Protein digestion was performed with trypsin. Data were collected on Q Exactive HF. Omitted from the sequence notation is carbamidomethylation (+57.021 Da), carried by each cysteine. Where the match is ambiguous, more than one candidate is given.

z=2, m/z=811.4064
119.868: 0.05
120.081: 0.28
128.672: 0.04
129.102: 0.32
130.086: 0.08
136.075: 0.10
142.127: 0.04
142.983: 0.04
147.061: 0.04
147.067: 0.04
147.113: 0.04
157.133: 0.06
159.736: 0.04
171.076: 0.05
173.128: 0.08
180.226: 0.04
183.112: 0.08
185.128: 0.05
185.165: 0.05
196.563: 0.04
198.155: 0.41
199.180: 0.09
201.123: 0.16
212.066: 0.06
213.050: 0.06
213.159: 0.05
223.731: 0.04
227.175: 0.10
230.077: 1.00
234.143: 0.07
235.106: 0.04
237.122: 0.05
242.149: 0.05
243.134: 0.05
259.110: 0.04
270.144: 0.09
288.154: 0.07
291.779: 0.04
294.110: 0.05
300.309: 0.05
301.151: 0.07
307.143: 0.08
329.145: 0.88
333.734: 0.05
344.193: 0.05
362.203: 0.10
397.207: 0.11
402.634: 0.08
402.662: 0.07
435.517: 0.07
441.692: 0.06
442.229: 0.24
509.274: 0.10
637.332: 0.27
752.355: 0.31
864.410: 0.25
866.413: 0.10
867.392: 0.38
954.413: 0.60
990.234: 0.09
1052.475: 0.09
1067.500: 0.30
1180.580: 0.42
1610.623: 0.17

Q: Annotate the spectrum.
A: imm. F 120.081 | y1-H2O+ 129.102 | y1-NH3+ 130.086 | y1+ 147.113 | int LS-CO 173.128 | int LS-H2O 183.112 | int VI-CO 185.165 | int IL-CO 199.180 | int LS 201.123 | b2-H2O+ 212.066 | b2-NH3+ 213.050 | int VI 213.159 | int IL 227.175 | b2+ 230.077 | y2+ 234.143 | a3+ 301.151 | b3+ 329.145 | y3-H2O+ 344.193 | y3+ 362.203 | b4+ 442.229 | y4+ 509.274 | y6+ 637.332 | y7+ 752.355 | y8+ 867.392 | y9+ 954.413 | y10+ 1067.500 | y11+ 1180.580

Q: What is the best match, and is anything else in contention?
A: DNVILLSN[+0.9840]DGAFQSK 0.98